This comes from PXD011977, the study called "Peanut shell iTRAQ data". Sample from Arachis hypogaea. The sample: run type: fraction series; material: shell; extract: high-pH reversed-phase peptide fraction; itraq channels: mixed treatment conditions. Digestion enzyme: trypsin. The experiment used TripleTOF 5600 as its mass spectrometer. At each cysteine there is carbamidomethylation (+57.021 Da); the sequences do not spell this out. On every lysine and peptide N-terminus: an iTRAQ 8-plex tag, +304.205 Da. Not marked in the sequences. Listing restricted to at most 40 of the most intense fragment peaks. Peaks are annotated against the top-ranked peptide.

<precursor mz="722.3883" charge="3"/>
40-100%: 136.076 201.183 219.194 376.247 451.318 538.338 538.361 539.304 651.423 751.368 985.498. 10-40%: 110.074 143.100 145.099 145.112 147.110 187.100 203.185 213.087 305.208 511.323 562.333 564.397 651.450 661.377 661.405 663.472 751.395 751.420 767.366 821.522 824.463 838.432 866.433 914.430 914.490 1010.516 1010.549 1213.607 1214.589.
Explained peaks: 451.318 is y1 +K, 651.423 is y3 +IS, 376.247 is b1 +A, 539.304 is b2 +Y, 751.395 is b4 +PD, 985.498 is b6 +YA, 1213.607 is b8 +LD, 511.323 is a2, 136.076 is immonium Y
Possible peptides: {"AYPDYALDMGIISK": "98%"}
Mods: only the fixed ones; Elemental formula: C85[13C]14H157N21[15N]2O28S; Theoretical neutral mass: 2164.1700 Da; Mass error: -12.4 ppm; Matched intensity: 40%; Bond coverage: 7 of 13; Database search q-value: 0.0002; Observed mass: 2164.143 Da